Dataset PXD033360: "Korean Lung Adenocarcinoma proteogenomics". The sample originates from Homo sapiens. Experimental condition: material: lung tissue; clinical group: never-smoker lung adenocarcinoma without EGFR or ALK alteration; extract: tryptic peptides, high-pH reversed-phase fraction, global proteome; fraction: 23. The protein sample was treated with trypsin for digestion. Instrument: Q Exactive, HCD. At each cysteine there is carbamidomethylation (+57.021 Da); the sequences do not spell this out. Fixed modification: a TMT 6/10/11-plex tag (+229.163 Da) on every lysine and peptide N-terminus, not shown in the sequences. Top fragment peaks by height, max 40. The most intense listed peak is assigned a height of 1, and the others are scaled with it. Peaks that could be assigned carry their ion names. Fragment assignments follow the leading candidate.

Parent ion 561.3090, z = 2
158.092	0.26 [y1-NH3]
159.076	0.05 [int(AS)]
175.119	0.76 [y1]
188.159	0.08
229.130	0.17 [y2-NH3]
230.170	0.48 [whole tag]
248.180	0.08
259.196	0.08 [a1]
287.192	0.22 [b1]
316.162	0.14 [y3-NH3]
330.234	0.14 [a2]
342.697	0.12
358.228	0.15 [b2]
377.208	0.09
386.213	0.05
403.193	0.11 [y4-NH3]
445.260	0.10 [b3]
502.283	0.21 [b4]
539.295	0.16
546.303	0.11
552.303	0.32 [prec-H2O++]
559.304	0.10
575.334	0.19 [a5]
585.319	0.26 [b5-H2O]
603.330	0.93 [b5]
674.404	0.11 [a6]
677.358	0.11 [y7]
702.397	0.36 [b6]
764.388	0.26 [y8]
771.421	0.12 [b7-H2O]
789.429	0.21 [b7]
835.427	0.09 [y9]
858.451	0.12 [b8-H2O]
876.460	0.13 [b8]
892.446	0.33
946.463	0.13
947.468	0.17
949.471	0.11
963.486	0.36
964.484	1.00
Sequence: GASGTVSSAR, probability 0.99
Modified residues: only the fixed ones | Molecular formula: C42[13C]4H81N14[15N]O17 | Share of listed intensity explained: 68% | Backbone bonds with an ion: 9 of 9 | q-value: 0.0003 | Source protein: Receptor-interacting serine/threonine-protein kinase 2 (RIPK2, O43353) | Position in protein: 27-36 | Species: Homo sapiens